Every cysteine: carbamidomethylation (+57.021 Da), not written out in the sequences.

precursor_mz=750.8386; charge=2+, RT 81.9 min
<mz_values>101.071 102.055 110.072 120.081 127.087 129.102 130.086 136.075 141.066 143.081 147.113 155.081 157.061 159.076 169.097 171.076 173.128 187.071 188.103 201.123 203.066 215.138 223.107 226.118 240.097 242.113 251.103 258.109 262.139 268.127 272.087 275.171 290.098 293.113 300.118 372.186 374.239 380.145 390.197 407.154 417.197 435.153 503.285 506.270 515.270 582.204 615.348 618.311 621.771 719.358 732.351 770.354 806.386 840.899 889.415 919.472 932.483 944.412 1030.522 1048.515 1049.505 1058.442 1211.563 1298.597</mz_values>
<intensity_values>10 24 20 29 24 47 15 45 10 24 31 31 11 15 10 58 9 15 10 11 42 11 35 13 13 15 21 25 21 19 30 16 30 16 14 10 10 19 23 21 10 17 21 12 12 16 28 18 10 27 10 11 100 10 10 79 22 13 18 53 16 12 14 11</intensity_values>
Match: SDSYELSTDLQDK, 0.99
Mods: none
Elemental formula: C62H97N15O28
Precursor mass error: -0.1 ppm
Intensity explained: 57%
Backbone bonds with an ion: 11 of 12
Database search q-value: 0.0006
Measured neutral mass: 1499.663 Da
Order not fixed by the main ion series: S1-D2
Identified fragments: 806.386 = y7+, 919.472 = y8+, 1048.515 = y9+, 129.102 = y1-H2O+, 136.075 = imm(Y), 203.066 = b2+, 223.107 = int SY-CO, 147.113 = y1+, 290.098 = b3+, 272.087 = b3-H2O+, 719.358 = y6+, 102.055 = imm(E), 390.197 = y3+, 503.285 = y4+, 251.103 = int SY, 262.139 = y2+, 380.145 = int SYE, 618.311 = y5+, 435.153 = b4-H2O+, 293.113 = int YE, 582.204 = b5+, 130.086 = y1-NH3+, 1211.563 = y10+, 1298.597 = y11+, 201.123 = int LS, 372.186 = y3-H2O+, 101.071 = imm(Q), 417.197 = int LSTD, 173.128 = int LS-CO

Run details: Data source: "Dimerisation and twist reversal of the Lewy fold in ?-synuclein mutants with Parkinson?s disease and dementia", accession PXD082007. The material is from Homo sapiens. Recorded for this sample: material: brain; extract: sarkosyl-insoluble fraction; method: label-free LC-MS/MS, Q Exactive Plus. Proteolytic enzyme: trypsin. Dissociation method: HCD.